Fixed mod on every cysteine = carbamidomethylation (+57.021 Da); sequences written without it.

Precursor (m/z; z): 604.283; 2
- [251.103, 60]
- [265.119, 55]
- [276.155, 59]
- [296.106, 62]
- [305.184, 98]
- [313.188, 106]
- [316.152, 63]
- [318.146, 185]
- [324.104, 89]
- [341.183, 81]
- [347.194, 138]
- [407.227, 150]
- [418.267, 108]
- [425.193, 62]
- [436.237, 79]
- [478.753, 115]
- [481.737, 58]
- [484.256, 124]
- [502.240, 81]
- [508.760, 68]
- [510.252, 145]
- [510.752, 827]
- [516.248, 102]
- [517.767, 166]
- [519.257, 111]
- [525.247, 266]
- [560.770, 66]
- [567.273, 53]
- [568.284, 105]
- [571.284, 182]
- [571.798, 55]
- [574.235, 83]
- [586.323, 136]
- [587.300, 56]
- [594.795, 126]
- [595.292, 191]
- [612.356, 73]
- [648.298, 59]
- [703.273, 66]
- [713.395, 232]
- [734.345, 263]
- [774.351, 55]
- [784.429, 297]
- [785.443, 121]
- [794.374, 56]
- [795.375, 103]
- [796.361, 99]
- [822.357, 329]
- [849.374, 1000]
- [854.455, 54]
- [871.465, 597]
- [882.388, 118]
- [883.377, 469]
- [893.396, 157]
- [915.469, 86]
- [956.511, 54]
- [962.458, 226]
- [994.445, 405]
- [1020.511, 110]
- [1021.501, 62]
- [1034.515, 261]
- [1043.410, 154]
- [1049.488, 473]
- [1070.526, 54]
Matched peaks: {"849.37": "y(7)", "1049.49": "y(9)", "525.25": "y(9)(2+)", "734.35": "y(6)", "962.46": "y(8)", "571.28": "y(5)", "347.19": "y(3)", "484.26": "y(4)", "516.25": "y(9)-18(2+)", "341.18": "b(4)-18", "560.77": "y(10)(2+)", "316.15": "SID internal", "425.19": "y(7)(2+)", "276.16": "y(2)", "481.74": "y(8)(2+)"}
Sequence: SASIDYSHAEK [0.99]
PTMs: none
Calculated mass: 1206.5517 Da
Explained intensity: 30%
Backbone bonds with an ion: 9 of 10
Protein: Tryptophan 2,3-dioxygenase (Q4VPT1)
Taxon: Myxococcus xanthus
Residues whose order the peaks leave open: E10-K11
Likely also present: VLTASSEGDTAR (2+, m/z 603.80): y(6) 648.30, y(8) 822.36, y(9) 893.40, y(10) 994.45

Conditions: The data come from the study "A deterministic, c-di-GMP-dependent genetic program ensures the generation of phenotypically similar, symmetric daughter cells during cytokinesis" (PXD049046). Sample from Myxococcus xanthus. Sample details: material: cells; treatment: biotin 100 µM and cephalexin 35 µg/ml; time: 4 h; medium: 1% CTT liquid medium; extract: streptavidin enrichment of biotinylated proteins, on-bead tryptic digest. Protease: trypsin. Spectra were acquired by HCD fragmentation; the instrument was Orbitrap Exploris 480.